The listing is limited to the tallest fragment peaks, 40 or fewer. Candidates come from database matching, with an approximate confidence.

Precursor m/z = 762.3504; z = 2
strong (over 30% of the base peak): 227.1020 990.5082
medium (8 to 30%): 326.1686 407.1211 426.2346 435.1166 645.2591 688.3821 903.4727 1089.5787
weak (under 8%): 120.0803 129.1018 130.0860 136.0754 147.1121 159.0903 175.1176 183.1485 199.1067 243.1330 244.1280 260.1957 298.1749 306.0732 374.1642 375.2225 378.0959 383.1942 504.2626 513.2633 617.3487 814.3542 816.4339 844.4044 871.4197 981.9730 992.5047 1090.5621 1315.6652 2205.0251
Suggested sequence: GC[Trioxidation]PEVSSQALEDLK (90%)
Mods: trioxidation on C2
Elemental formula: C61H102N16O27S
Calculated mass: 1522.6821 Da
Precursor error: +2.7 ppm
Explained intensity: 74%
Bond coverage: 12 of 13
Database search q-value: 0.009
Taxon: Flavobacterium johnsoniae
Observed mass: 1522.686 Da
Residues the ladder does not order: G1-C2
Fragment ions: 990.5082 y9, 227.1020 internal-PE, 435.1166 b4, 326.1686 internal-PEV, 903.4727 y8, 1089.5787 y10, 407.1211 a4, 688.3821 y6, 129.1018 y1-H2O, 199.1067 internal-PE-CO, 147.1121 y1, 504.2626 y4, 1315.6652 y12, 375.2225 y3, 260.1957 y2, 306.0732 b3, 374.1642 internal-SSQA, 130.0860 y1-NH3, 243.1330 internal-LE, 378.0959 internal-C[Trioxidation]PE, 816.4339 y7, 617.3487 y5

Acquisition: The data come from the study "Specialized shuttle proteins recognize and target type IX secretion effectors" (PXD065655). This sample is of Flavobacterium johnsoniae origin. The sample: strain: CJ1827 (streptomycin-resistant derivative of ATCC 17061); material: cell lysate; medium: Casitone Yeast Extract (CYE); extract: anti-GFP co-immunoprecipitation after DSSO cross-linking. The protease used was trypsin. For these measurements the instrument was Q Exactive Plus. Processing: isotope clusters collapsed and converted to charge 1; other peaks left as measured.